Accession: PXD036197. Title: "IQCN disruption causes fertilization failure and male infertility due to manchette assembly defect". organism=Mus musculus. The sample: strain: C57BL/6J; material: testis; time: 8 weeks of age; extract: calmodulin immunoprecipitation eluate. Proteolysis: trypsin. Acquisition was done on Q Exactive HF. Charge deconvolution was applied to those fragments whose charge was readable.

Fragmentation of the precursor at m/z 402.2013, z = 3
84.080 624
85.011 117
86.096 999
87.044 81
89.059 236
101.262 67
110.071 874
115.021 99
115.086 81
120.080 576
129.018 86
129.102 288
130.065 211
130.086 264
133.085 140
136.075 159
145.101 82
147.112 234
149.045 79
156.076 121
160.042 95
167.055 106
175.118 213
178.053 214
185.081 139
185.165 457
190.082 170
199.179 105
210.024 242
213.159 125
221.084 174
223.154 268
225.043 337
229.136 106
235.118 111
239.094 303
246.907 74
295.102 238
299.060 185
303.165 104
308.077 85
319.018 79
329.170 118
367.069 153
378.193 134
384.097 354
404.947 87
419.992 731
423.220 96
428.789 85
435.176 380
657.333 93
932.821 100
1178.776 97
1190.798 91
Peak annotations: y(1) +K (147.112), y(3) +FE (423.220), y(5) +PH (657.333), y(5)(2+) (329.170), y(7)(3+) +HI (303.165), b(3) +(pyro)-QWH (435.176), y(1)-H2O (129.102), y(1)-NH3 (130.086), Imm-K-NH3 (84.080), Imm-L/I (86.096), Imm-H (110.071), Imm-F (120.080)
Candidate peptides:
* (pyro)-QWHIPHFEK - 95%
Formula: C59H77N15O13
Theoretical neutral mass: 1203.5825 Da
Matched intensity: 39%
Bond coverage: 5 of 8
Precursor neutral mass: 1203.582 Da
Residues whose order the peaks leave open: Q1-W2, P5-H6, F7-E8